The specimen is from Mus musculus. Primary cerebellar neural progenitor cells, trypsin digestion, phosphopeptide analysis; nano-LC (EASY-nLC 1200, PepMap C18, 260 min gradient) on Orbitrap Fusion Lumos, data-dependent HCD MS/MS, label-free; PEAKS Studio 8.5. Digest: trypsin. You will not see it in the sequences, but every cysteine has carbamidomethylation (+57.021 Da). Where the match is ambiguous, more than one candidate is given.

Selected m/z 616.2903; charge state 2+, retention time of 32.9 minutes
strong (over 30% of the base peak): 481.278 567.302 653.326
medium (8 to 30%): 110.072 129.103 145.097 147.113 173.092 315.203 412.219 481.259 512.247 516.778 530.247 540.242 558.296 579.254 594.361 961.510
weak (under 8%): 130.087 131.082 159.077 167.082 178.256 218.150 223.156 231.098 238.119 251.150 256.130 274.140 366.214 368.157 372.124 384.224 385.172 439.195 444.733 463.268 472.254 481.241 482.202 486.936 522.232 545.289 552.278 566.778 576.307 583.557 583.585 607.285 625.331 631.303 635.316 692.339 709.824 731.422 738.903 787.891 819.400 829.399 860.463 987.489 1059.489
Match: TATEHIPS[Phospho]PAK 0.99
PTMs: phosphorylation on S8
Formula: C50H83N14O20P
Monoisotopic mass: 1230.5646 Da
Error: +1.2 ppm
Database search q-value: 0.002
Protein's organism: Mus musculus
Peptide ends: one end was not made by the enzyme
Order not shown by the fragments: T1-A2
Fragment ions: {"147.113": "y1", "218.150": "y2", "315.203": "y3", "482.202": "y4", "579.254": "y5", "692.339": "y6", "829.399": "y7", "1059.489": "y9", "530.247": "y9(2+)", "173.092": "b2", "274.140": "b3", "540.242": "b5", "653.326": "b6", "129.103": "y1-H2O", "130.087": "y1-NH3", "384.224": "y4-H3PO4", "481.278": "y5-H3PO4", "594.361": "y6-H3PO4", "731.422": "y7-H3PO4", "366.214": "y7-H3PO4(2+)", "860.463": "y8-H3PO4", "961.510": "y9-H3PO4", "481.259": "y9-H3PO4(2+)", "516.778": "y10-H3PO4(2+)", "256.130": "b3-H2O", "385.172": "b4-H2O", "522.232": "b5-H2O", "635.316": "b6-H2O", "819.400": "b8-H3PO4", "987.489": "b10-H3PO4", "145.097": "a2", "512.247": "a5", "625.331": "a6", "567.302": "precursor-H3PO4(2+)", "607.285": "precursor-H2O(2+)", "223.156": "int HI-CO", "231.098": "int TE", "251.150": "int HI", "368.157": "int TEH", "439.195": "int ATEH", "481.241": "int TEHI", "110.072": "imm H"}